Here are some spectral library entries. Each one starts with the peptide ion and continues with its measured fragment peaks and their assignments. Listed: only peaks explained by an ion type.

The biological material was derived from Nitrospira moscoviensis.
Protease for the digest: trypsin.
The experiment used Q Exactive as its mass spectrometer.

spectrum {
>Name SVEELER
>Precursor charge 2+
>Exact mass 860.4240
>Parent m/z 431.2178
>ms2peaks
60.045(4) "a1"
72.081(100) "immonium V"
84.045(11) "immonium E-H2O"
86.097(48) "immonium L/I"
102.055(11) "immonium E"
159.112(77) "a2"
175.118(28) "y1"
187.107(13) "b2"
417.242(7) "y3"
546.285(6) "y4"
675.329(20) "y5"
}
Certainty: very likely, 85%
Lower-ranked matches: SLDELER - long shot, 5%

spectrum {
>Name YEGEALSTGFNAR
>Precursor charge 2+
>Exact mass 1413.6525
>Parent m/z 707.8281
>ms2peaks
102.055(6) "immonium E"
136.075(100) "immonium Y"
173.128(69) "internal LS-CO"
175.118(20) "y1"
187.070(14) "internal EG"
201.086(8) "internal EA"
201.122(41) "internal LS"
246.155(42) "y2"
258.107(19) "internal GEA"
265.117(58) "a2"
272.159(20) "internal ALS"
293.111(36) "b2"
350.133(17) "b3"
564.287(15) "y5"
665.333(19) "y6"
752.365(62) "y7"
865.448(33) "y8"
936.484(32) "y9"
1122.547(36) "y11"
}
Certainty: near certain, 99%